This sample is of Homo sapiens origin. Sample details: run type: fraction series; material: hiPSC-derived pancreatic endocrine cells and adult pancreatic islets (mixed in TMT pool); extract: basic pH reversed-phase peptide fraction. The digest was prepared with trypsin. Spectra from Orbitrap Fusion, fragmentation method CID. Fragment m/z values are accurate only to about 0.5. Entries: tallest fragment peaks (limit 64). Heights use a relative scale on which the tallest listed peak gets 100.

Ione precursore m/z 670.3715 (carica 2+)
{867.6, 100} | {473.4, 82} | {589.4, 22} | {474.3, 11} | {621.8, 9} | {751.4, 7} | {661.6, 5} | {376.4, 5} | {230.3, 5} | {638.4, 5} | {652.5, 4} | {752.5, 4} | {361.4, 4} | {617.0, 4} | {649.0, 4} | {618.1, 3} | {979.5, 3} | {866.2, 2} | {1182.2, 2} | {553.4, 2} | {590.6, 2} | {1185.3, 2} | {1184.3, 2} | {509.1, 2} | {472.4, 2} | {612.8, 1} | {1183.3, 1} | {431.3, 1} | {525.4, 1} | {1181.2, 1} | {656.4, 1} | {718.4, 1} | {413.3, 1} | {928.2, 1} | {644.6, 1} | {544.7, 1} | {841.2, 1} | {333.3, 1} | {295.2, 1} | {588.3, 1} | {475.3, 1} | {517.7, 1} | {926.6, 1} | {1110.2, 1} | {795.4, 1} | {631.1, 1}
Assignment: (+229.16)-MLDYDPK(+229.16) [99%]
PTMs: a TMT 6/10/11-plex tag on the N-terminus and a TMT 6/10/11-plex tag on K7
Monoisotopic mass: 1338.7259 Da
Error: +1.9 ppm
Bonds covered: 4 of 6
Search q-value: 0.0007
Precursor neutral mass: 1338.728 Da
Residues the ladder does not order: L2-D3, Y4-D5
Fragment annotation:
361.4 b1
376.4 y1
473.4 y2
589.4 b3
661.6 prec-H2O^2
751.4 y4
867.6 b5
979.5 y6